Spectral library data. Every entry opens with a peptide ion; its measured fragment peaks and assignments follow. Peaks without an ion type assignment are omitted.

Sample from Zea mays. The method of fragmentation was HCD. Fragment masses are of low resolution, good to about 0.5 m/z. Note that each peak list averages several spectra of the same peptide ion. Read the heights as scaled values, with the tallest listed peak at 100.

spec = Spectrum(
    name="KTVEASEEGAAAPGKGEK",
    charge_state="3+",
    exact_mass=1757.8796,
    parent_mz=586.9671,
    mz_values=[129.16, 437.63, 458.10, 529.23, 615.26, 686.22, 745.29, 757.38, 758.40, 765.36, 815.90, 885.43, 913.39, 931.37, 932.43, 1002.36],
    intensity_values=[33, 13, 12, 12, 100, 23, 13, 20, 12, 13, 20, 14, 12, 28, 17, 14],
    label=["y1-H2O", "b8 2+", "b4", "b5", "y6", "y7", "b7", "y8", "y8 13C", "y16 2+", "y17 2+", "y10", "b9-H2O", "b9", "b9 13C", "b10"]
)
Match confidence: high

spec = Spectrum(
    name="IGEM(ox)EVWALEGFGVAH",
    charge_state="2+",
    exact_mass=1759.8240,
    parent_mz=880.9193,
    mz_values=[156.06, 227.08, 383.15, 530.20, 544.21, 558.12, 559.19, 576.22, 587.24, 675.29, 698.32, 716.28, 829.38, 830.42, 861.36, 900.42, 1086.46, 1087.47, 1314.57],
    intensity_values=[49, 49, 42, 32, 17, 55, 24, 26, 41, 30, 13, 38, 38, 21, 30, 51, 100, 59, 13],
    label=["y1", "y2", "y4", "y5", "y10 2+", "b5-H2O", "b5-H2O 13C", "b5", "y6", "b6", "y7-H2O", "y7", "y8", "y8 13C", "b7", "y9", "y10", "y10 13C", "y12"]
)
Match confidence: high

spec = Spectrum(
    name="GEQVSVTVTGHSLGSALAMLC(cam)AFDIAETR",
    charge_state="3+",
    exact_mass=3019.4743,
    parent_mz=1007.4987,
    mz_values=[175.18, 187.19, 276.17, 315.24, 405.26, 476.35, 589.40, 704.44, 707.76, 851.56, 922.54, 923.49, 1065.62, 1082.59, 1083.57, 1195.65, 1196.65, 1277.74, 1326.73, 1327.79, 1397.74, 1398.74, 1414.84],
    intensity_values=[24, 20, 43, 29, 27, 26, 59, 36, 23, 49, 55, 30, 17, 100, 58, 55, 41, 23, 43, 23, 28, 18, 17],
    label=["y1", "b2", "y2", "b3", "y3", "y4", "y5", "y6", "y20 3+", "y7", "y8", "y8 13C", "y9-NH3", "y9", "y9 13C", "y10", "y10 13C", "b13-H2O", "y11", "y11 13C", "y12", "y12 13C", "b28-H2O 2+"]
)
Match confidence: high